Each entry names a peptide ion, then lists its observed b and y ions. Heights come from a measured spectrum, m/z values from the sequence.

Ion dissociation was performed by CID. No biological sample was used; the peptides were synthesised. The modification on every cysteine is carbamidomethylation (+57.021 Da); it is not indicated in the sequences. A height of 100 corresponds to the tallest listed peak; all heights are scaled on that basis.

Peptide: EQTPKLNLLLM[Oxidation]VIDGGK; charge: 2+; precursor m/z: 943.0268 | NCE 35
359.156	3	b3
376.183	12	y4
481.273	3	y9 2+
489.267	12	y5
575.845	9	b10 2+
584.304	3	b5
588.335	12	y6
594.836	6	y11 2+
649.363	3	b11 2+
651.378	6	y12 2+
697.388	12	b6
698.897	9	b12 2+
715.426	6	y13 2+
735.371	21	y7
755.439	9	b13 2+
763.952	100	y14 2+
811.431	15	b7
812.953	42	b14 2+
814.476	42	y15 2+
841.463	9	b15 2+
848.455	27	y8
869.974	36	b16 2+
878.505	30	y16 2+
924.515	6	b8
961.539	15	y9
1037.599	9	b9
1074.623	12	y10
1150.683	9	b10
1188.666	24	y11
1297.718	3	b11
1301.750	15	y12
1396.787	3	b12
1509.871	9	b13
1526.897	18	y14
1624.898	27	b14
1738.941	6	b16

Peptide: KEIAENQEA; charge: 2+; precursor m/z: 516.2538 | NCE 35
219.098	2	y2
258.145	3	b2
347.156	2	y3
371.229	21	b3
407.209	4	b7 2+
442.266	12	b4
461.199	19	y4
471.730	100	b8 2+
571.309	29	b5
590.242	5	y5
661.279	12	y6
685.352	4	b6
774.363	2	y7
813.410	16	b7
942.453	2	b8

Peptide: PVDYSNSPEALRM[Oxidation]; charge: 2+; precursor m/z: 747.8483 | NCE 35
312.155	44	b3
322.154	24	y2
410.205	1	y7 2+
435.238	20	y3
475.219	20	b4
506.276	24	y4
510.743	2	y9 2+
562.251	60	b5
592.274	3	y10 2+
635.318	7	y5
649.788	5	y11 2+
665.325	65	b12 2+
676.294	15	b6
699.322	5	y12 2+
732.371	100	y6
763.326	17	b7
819.403	56	y7
860.378	2	b8
933.446	47	y8
989.421	11	b9
1020.478	60	y9
1060.458	9	b10
1173.542	19	b11
1183.541	30	y10
1298.568	53	y11
1329.643	7	b12
1397.637	1	y12

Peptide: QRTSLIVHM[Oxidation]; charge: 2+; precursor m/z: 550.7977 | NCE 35
166.053	18	y1
237.127	10	b4 2+
258.136	2	y4 2+
285.167	8	b2
303.112	38	y2
350.211	4	b6 2+
386.215	6	b3
399.745	2	b7 2+
402.181	22	y3
468.275	100	b8 2+
473.247	8	b4
486.768	12	y8 2+
515.265	12	y4
586.331	8	b5
699.415	34	b6
715.381	4	y6
798.483	88	b7
816.428	6	y7
935.542	34	b8